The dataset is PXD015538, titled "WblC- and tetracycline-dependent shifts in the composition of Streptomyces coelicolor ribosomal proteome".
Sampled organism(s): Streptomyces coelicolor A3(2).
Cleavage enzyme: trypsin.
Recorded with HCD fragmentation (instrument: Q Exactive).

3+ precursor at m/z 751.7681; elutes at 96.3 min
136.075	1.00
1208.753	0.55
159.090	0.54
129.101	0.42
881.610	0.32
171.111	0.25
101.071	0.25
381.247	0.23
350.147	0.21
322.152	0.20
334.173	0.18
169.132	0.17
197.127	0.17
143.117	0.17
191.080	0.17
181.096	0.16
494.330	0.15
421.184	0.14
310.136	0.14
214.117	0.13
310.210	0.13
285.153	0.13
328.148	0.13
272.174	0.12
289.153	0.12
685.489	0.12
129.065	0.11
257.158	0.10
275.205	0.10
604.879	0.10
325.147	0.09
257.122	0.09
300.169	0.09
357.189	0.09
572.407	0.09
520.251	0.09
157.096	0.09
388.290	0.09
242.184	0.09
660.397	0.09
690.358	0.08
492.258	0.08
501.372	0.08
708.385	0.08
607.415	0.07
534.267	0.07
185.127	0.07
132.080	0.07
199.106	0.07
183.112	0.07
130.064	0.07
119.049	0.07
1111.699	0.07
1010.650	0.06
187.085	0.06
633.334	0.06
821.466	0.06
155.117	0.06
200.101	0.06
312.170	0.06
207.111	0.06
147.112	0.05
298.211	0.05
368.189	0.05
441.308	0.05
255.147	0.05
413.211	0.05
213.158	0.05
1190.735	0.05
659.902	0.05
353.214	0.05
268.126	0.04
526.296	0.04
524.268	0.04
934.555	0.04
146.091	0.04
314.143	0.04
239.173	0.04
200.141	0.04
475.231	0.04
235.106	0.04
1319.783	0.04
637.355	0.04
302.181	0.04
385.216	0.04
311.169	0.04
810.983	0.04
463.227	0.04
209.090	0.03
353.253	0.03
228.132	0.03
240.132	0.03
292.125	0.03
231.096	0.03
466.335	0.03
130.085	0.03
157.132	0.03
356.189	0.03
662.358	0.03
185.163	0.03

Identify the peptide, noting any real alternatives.
VAYWLGVGAQPTEPVLAILKK (prob. 99%)

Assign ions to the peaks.
101.071 → imm(Q)
129.065 → int. GA
129.101 → y1-H2O
130.085 → y1-NH3
136.075 → imm(Y)
143.117 → a2
147.112 → y1
157.096 → int. GV
157.132 → int. LA-CO
159.090 → imm(W)
169.132 → int. PV-CO
171.111 → b2
181.096 → int. PT-H2O
185.127 → int. LA
185.163 → int. VL-CO
197.127 → int. PV
199.106 → int. PT
200.101 → int. AQ
207.111 → int. AY-CO
213.158 → int. VL
214.117 → int. GVG
228.132 → int. VGA
231.096 → int. TE
235.106 → int. AY
242.184 → int. LK
257.122 → int. GAQ
272.174 → int. WL-CO
275.205 → y2
285.153 → int. GVGA
298.211 → int. LAI
300.169 → int. WL
310.136 → int. PTE-H2O
310.210 → int. PVL
322.152 → int. YW-CO
328.148 → int. PTE
334.173 → b3
350.147 → int. YW
356.189 → int. VGAQ
357.189 → int. WLG
381.247 → int. PVLA
388.290 → y3
421.184 → int. AYW
441.308 → y8^2+
463.227 → int. YWL
492.258 → a4
494.330 → int. PVLAI
501.372 → y4
520.251 → b4
524.268 → int. PTEPV
534.267 → int. AYWL
572.407 → y5
604.879 → y11^2+
607.415 → int. PVLAIL
633.334 → b5
659.902 → y12-H2O^2+
660.397 → y12-NH3^2+
662.358 → a6
685.489 → y6
690.358 → b6
810.983 → y16^2+
881.610 → y8
1010.650 → y9
1111.699 → y10
1190.735 → y11-H2O
1208.753 → y11
1319.783 → y12-NH3

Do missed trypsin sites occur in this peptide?
Total missed: 1 (after K20).

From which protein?
Small ribosomal subunit protein bS16 (rpsP, O69879), residues 56 to 76.

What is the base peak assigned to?
It is imm(Y) at m/z 136.075: the immonium ion of tyrosine.